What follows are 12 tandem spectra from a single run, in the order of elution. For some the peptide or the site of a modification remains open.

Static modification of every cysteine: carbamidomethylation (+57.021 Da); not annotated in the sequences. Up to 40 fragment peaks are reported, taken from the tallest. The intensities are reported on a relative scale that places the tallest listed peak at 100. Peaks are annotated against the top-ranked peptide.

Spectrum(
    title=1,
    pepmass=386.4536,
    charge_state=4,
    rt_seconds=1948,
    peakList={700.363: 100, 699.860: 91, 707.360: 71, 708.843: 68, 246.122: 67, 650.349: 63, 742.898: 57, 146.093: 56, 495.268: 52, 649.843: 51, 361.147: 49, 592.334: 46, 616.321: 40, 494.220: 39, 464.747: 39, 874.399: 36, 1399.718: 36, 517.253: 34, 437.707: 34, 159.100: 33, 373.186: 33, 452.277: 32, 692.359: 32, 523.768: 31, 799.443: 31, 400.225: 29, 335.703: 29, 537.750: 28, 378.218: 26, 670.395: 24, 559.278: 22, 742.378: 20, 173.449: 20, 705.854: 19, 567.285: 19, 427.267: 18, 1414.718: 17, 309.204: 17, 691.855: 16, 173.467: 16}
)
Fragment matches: {"z2": 246.122, "z3": 361.147, "z4": 517.253, "z5": 616.321, "z6^2": 373.186, "z7": 874.399, "z7^2": 437.707, "z9^2": 559.278, "z12^2": 699.860, "c1": 146.093, "c4": 427.267, "c6": 670.395, "c6^2": 335.703, "c7": 799.443, "c7^2": 400.225, "c8^2": 464.747, "c10^2": 592.334, "c11^2": 649.843, "c12^2": 707.360, "z12+H": 1399.718, "c11^2 M+1": 650.349, "z12^2 M+1": 700.363}
ID: QLPASREEVRDDK
Probability: 0.99
Modified residues: none | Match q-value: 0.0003 | Species: Mus musculus

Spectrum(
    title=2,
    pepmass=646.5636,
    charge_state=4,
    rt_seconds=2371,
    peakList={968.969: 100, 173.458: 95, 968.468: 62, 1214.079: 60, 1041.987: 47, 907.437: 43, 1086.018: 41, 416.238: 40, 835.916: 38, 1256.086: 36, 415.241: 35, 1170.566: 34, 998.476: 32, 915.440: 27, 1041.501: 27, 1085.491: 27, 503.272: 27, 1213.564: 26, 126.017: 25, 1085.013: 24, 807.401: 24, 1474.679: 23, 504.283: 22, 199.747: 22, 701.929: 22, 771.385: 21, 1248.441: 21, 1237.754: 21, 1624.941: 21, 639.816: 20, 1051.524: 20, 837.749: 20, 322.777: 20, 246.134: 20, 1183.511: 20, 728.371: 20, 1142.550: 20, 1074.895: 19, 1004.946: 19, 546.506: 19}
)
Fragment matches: {"z2": 246.134, "z4": 416.238, "z5": 503.272, "z9": 771.385, "z11": 915.440, "z24^2": 998.476, "z25^2": 1041.987, "z26^2": 1085.491, "c4": 415.241, "c21^2": 907.437, "c25^2": 1041.501, "c26^2": 1085.013, "c29^2": 1213.564}
ID: GRPSSSGTPRDGPAGGTGGSGGPGGSLGSR
Probability: 0.90
Modified residues: none | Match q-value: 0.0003 | Species: Mus musculus

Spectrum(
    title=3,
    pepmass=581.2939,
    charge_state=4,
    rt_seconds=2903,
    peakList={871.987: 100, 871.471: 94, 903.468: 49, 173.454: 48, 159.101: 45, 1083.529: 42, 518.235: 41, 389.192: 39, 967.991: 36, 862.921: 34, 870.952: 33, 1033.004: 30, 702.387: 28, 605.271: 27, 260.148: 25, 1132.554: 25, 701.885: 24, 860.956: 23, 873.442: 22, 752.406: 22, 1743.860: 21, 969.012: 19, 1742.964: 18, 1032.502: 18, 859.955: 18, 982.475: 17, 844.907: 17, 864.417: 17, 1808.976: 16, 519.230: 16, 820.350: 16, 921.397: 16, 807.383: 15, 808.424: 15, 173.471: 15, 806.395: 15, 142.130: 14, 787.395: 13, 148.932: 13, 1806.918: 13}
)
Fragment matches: {"z1": 159.101, "z2": 260.148, "z3": 389.192, "z4": 518.235, "z5": 605.271, "z7": 820.350, "z8": 921.397, "z17^2": 982.475, "c7": 808.424, "c12^2": 701.885, "c13^2": 752.406, "c15^2": 859.955, "c16^2": 903.468, "c17^2": 967.991, "c18^2": 1032.502, "c12^2 M+1": 702.387, "c18^2 M+1": 1033.004}
ID: LTQYIDGQGRPRTSQSEETR
Probability: 0.90
Modified residues: none | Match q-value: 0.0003

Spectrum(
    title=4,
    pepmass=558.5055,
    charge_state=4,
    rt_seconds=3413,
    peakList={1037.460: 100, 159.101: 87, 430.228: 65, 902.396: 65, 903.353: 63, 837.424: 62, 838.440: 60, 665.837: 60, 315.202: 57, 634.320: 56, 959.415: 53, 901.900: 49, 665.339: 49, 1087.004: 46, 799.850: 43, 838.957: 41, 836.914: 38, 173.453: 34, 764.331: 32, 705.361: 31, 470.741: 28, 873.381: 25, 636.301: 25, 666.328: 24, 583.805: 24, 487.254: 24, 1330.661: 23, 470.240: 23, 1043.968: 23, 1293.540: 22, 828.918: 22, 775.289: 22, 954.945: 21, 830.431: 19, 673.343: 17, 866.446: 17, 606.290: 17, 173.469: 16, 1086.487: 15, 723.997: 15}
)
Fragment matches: none made
ID: unidentified

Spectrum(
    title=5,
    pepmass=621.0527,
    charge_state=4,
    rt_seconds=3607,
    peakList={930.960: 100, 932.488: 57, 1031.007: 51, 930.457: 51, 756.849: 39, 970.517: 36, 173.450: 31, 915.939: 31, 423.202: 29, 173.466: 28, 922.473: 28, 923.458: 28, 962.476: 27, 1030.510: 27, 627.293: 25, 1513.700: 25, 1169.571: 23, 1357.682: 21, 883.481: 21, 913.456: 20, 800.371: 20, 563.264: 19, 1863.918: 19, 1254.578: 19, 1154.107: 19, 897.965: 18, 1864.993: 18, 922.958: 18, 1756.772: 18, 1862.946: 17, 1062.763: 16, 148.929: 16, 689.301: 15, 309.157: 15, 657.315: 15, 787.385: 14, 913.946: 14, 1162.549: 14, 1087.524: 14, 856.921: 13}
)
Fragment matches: none made
ID: no peptide assigned

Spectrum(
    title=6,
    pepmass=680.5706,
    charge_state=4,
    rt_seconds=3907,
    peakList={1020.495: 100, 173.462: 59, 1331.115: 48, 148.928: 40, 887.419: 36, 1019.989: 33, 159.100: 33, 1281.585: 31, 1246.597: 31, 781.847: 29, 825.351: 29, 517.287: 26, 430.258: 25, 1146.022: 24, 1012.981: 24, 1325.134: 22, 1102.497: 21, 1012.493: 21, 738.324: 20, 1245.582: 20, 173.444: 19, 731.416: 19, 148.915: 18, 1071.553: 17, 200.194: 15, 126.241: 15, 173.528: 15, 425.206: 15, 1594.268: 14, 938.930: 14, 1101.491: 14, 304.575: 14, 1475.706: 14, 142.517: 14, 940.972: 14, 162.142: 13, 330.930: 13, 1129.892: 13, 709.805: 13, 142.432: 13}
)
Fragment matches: {"z1": 159.100, "z4": 430.258, "z5": 517.287, "z7": 731.416, "z10": 1071.553, "z24^2": 1245.582, "c11": 1246.597, "c13^2": 709.805, "c14^2": 738.324, "c15^2": 781.847, "c16^2": 825.351, "c21^2": 1102.497, "c22^2": 1146.022, "c25^2": 1281.585, "z15+H": 1475.706}
ID: GRRDGEDLDSQGDGSSQPDTISIASR
Probability: 0.90
Modified residues: none | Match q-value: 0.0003 | Species: Mus musculus

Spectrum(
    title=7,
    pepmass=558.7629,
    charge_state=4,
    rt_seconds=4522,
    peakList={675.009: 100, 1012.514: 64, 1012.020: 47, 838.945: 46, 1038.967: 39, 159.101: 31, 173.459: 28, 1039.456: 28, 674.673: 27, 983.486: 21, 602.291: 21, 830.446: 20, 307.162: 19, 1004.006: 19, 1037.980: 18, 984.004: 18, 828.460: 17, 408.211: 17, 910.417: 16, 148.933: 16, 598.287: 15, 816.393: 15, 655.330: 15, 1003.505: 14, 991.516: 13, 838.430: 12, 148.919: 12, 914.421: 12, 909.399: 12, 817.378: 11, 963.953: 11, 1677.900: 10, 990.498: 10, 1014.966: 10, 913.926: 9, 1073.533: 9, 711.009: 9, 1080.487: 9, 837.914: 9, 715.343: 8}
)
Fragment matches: none made
ID: no reliable match

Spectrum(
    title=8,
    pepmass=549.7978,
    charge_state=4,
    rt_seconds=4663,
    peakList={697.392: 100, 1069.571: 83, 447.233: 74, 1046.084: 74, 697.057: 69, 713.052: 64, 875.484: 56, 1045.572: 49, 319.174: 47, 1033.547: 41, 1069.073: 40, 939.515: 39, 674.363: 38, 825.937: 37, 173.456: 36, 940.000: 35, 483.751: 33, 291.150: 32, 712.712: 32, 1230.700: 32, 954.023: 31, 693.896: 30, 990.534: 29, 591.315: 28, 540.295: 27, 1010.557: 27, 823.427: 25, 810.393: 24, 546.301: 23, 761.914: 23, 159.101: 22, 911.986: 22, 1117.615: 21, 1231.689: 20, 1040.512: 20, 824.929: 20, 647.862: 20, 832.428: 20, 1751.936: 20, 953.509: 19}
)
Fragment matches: {"y17": 1751.936, "z3": 319.174, "z5": 447.233, "z6": 546.301, "z7": 674.363, "z9": 832.428, "z12": 1117.615, "z13": 1230.700, "z14^2": 693.896, "z19^2": 953.509, "c2": 291.150, "c7": 810.393, "c8^2": 483.751, "c9^2": 540.295, "c14^2": 761.914, "c15^2": 825.937, "c16^2": 875.484, "c18^2": 939.515, "c20^2": 1033.547, "z13+H": 1231.689}
ID: CLAVHPDRITIATGQVAGTSK selected as M+1
Probability: 0.90
Modified residues: only the fixed ones

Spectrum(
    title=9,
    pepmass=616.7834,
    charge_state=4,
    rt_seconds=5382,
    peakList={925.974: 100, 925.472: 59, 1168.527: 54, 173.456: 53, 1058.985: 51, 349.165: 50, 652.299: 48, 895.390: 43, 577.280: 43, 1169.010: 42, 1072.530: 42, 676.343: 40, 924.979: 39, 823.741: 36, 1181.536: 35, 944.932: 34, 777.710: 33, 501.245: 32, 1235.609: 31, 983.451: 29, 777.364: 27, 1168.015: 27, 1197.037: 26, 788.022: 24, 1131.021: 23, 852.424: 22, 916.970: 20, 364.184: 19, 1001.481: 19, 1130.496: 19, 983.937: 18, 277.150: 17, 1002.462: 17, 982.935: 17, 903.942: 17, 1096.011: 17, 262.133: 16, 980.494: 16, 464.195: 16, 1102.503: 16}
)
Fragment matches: {"z2": 262.133, "z3": 349.165, "z4": 464.195, "z5": 577.280, "z6": 676.343, "z16^2": 982.935, "z19^2": 1130.496, "c3": 277.150, "c4": 364.184, "c5": 501.245, "c8": 852.424, "c9": 980.494, "c11^2": 652.299, "c15^2": 895.390, "c16^2": 944.932, "c17^2": 1001.481, "c18^2": 1058.985, "c19^2": 1102.503, "c20^2": 1168.015, "c20^2 M+1": 1168.527}
ID: STASHTLHQYCCPTQVLDSMK
Probability: 0.99
Modified residues: only the fixed ones | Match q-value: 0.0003 | Species: Mus musculus

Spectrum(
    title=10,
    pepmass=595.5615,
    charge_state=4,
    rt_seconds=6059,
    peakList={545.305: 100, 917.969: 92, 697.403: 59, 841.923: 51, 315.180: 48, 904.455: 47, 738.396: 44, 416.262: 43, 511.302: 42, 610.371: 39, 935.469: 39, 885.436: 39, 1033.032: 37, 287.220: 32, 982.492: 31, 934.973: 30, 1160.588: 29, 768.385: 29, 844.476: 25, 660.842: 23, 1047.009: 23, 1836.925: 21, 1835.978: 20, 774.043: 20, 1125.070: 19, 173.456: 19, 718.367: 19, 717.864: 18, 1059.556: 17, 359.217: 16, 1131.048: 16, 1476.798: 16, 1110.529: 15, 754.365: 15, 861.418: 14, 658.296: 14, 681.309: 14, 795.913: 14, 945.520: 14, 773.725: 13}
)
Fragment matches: none made
ID: unknown

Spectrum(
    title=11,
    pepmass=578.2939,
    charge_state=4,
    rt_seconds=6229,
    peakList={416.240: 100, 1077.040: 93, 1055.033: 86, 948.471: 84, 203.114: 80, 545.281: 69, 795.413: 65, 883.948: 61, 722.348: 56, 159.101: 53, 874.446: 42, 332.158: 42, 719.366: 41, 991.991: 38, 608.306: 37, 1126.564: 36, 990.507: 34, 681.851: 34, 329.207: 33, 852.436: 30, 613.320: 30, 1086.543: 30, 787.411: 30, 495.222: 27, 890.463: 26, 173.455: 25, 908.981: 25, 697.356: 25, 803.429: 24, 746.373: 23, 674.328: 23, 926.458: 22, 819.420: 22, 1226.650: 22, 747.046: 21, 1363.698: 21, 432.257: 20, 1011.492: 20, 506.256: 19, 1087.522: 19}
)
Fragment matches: {"y4": 432.257, "y7": 803.429, "y8": 890.463, "z1": 159.101, "z3": 329.207, "z4": 416.240, "z5": 545.281, "z6": 674.328, "z7": 787.411, "z8": 874.446, "z9^2": 506.256, "z11^2": 613.320, "z12^2": 681.851, "z14^2": 795.413, "z15^2": 852.436, "z16^2": 908.981, "z17^2": 990.507, "z18^2": 1055.033, "z19^3": 746.373, "c2": 203.114, "c3": 332.158, "c4": 495.222, "c5": 608.306, "c6": 722.348, "c9": 1086.543, "c12^2": 719.366, "c14^2": 819.420, "c15^2": 883.948, "c16^2": 948.471, "c17^2": 991.991, "c19^2": 1077.040, "z12+H": 1363.698}
ID: GQEYINNIHLTHSLEESLGR
Probability: 0.99
Modified residues: none | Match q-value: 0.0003 | Species: Mus musculus

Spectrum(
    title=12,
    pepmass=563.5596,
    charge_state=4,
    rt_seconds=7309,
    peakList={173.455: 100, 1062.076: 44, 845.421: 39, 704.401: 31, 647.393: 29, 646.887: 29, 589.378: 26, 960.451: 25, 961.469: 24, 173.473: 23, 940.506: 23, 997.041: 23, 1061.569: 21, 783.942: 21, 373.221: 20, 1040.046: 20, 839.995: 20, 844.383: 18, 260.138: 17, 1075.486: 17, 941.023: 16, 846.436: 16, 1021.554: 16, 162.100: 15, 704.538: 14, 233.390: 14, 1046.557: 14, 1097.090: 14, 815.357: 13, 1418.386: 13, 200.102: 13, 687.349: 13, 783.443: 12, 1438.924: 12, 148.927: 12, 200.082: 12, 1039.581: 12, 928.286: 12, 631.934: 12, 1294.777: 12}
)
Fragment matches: none made
ID: none found

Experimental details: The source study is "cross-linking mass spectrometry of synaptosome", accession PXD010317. The origin of the sample is Mus musculus. The sample: run type: fraction series; strain: C57BL/6; material: cerebellum; extract: synaptosome fraction; treatment: DSSO cross-linking; fraction: SCX fraction 19. The protease used was trypsin. The measurements used LTQ Orbitrap Elite as the mass spectrometer and ETD for fragmentation.